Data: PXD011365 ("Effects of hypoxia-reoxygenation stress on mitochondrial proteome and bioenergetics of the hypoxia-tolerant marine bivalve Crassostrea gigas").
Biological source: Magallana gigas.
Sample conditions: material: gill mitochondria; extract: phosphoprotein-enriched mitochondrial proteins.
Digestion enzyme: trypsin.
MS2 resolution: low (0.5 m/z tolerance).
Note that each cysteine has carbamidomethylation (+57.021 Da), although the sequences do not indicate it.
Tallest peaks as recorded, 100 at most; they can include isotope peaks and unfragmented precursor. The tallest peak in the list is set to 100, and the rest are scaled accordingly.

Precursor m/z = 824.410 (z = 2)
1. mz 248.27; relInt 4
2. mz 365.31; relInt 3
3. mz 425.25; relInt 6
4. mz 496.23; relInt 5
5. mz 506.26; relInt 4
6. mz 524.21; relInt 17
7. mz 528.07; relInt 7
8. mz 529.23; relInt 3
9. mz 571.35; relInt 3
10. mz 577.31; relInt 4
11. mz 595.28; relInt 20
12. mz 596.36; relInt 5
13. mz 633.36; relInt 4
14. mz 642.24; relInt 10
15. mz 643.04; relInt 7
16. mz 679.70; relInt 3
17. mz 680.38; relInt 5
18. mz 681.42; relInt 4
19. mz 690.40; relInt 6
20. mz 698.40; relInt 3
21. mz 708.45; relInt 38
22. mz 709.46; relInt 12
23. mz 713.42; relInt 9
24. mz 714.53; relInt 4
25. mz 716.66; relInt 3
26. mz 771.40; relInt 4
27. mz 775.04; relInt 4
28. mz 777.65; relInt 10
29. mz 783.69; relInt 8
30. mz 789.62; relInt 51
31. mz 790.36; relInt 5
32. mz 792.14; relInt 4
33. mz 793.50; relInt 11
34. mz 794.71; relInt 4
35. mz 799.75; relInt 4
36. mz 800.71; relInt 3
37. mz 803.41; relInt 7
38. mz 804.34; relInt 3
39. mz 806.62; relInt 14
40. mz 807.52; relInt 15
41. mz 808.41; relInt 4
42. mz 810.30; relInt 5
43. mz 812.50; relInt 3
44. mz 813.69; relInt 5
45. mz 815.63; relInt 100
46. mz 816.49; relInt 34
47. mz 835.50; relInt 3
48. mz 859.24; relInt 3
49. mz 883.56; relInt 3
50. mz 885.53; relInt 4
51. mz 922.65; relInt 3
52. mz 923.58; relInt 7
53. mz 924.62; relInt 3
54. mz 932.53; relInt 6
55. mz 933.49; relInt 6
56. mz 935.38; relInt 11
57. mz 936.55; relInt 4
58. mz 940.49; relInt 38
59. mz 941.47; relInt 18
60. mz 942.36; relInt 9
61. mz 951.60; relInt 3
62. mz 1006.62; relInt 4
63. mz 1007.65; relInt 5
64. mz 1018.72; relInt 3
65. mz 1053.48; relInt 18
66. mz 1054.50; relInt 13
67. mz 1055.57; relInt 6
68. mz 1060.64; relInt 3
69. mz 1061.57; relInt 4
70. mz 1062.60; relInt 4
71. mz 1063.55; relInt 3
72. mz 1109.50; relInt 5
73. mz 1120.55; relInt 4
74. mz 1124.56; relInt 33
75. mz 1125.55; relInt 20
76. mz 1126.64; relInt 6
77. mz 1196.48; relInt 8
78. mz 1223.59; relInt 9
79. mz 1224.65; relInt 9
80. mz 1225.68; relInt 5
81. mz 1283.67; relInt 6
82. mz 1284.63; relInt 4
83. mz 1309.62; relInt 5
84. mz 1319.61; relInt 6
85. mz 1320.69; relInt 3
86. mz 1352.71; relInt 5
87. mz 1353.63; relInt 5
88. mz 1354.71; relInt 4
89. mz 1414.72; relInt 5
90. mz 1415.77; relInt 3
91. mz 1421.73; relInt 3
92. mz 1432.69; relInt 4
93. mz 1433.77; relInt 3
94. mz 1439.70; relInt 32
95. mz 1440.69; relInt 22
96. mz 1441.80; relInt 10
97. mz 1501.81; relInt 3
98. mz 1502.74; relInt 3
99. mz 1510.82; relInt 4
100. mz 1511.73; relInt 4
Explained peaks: 815.63 -> precursor-18^2, 708.45 -> b7, 940.49 -> y8, 1124.56 -> y10, 1439.70 -> y13, 1440.69 -> y13 isotope, 1125.55 -> y10 isotope, 595.28 -> b6, 1053.48 -> y9, 941.47 -> y8 isotope, 524.21 -> b5, 1054.50 -> y9 isotope, 709.46 -> b7 isotope, 935.38 -> b9, 793.50 -> a8, 642.24 -> y5, 1223.59 -> y11, 713.42 -> y6, 1224.65 -> y11 isotope, 803.41 -> b8-18, 1283.67 -> b12, 690.40 -> b7-18, 425.25 -> b4, 496.23 -> a5, 596.36 -> b6 isotope, 1352.71 -> y12, 1414.72 -> b13, 810.30 -> y7-17, 680.38 -> a7, 1120.55 -> b11, 577.31 -> b6-18, 506.26 -> b5-18, 714.53 -> y6 isotope, 1510.82 -> y14, 1284.63 -> b12 isotope, 1006.62 -> b10, 936.55 -> b9 isotope, 1511.73 -> y14 isotope, 804.34 -> b8-18 isotope, 1415.77 -> b13 isotope, 365.31 -> y3, 1421.73 -> y13-18, 1501.81 -> b14, 1502.74 -> b14 isotope
Suggested sequence: HASEVAILNANYMSK
Probability: 99%
Alternative assignments: none
Modifications: none
Molecular formula: C71H114N20O23S
Matched intensity: 61%
Bonds covered: 13 of 14
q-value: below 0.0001
Neutral mass: 1646.805 Da